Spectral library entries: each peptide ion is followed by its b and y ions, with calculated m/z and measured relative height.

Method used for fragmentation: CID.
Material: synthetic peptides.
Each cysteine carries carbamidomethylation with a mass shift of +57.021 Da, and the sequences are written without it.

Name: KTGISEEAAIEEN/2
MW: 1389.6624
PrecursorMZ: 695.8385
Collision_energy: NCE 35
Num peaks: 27
230.150 2 b2
262.103 8 y2
287.171 1 b3
373.190 16 b7^2
391.146 18 y3
400.255 6 b4
444.227 2 b9^2
487.287 4 b5
500.769 5 b10^2
504.230 11 y4
565.290 9 b11^2
575.267 12 y5
616.330 12 b6
629.812 36 b12^2
646.304 9 y6
745.373 12 b7
775.347 5 y7
816.410 20 b8
887.447 31 b9
904.389 2 y8
991.421 8 y9
1000.531 100 b10
1104.505 1 y10
1129.573 36 b11
1161.527 1 y11
1258.616 13 b12
1262.575 1 y12

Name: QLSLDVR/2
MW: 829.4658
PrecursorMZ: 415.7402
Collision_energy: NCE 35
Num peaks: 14
175.119 23 y1
242.150 15 b2
251.653 1 y4^2
274.187 100 y2
295.169 30 y5^2
329.182 1 b3
351.711 1 y6^2
389.214 88 y3
442.266 1 b4
502.298 19 y4
557.293 41 b5
589.330 46 y5
656.361 1 b6
702.414 1 y6

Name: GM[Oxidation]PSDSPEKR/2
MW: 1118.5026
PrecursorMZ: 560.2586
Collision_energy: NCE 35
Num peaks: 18
175.119 2 y1
205.064 3 b2
302.117 1 b3
303.214 12 y2
366.188 1 y6^2
389.149 1 b4
432.257 1 y3
458.230 100 y8^2
473.203 1 b9^2
504.176 5 b5
591.208 1 b6
616.341 12 y5
688.261 1 b7
731.368 3 y6
817.303 7 b8
818.400 4 y7
915.453 35 y8
945.398 2 b9

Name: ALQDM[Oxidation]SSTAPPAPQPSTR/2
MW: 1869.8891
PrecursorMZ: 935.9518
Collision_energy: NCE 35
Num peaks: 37
276.167 1 y2
313.187 1 b3
363.199 1 y3
428.214 1 b4
460.251 10 y4
475.756 1 y9^2
511.275 1 y10^2
575.249 1 b5
588.310 1 y5
605.315 1 y12^2
662.281 2 b6
685.363 27 y6
722.348 1 y14^2
749.313 1 b7
756.400 1 y7
779.862 1 y15^2
843.891 1 y16^2
850.361 3 b8
853.453 3 y8
900.433 1 y17^2
921.398 28 b9
950.505 100 y9
1018.451 1 b10
1021.543 8 y10
1115.504 1 b11
1122.590 3 y11
1186.541 11 b12
1209.622 3 y12
1283.594 1 b13
1296.654 2 y13
1411.652 7 b14
1443.690 1 y14
1508.705 1 b15
1558.717 1 y15
1595.737 1 b16
1686.775 1 y16
1696.785 1 b17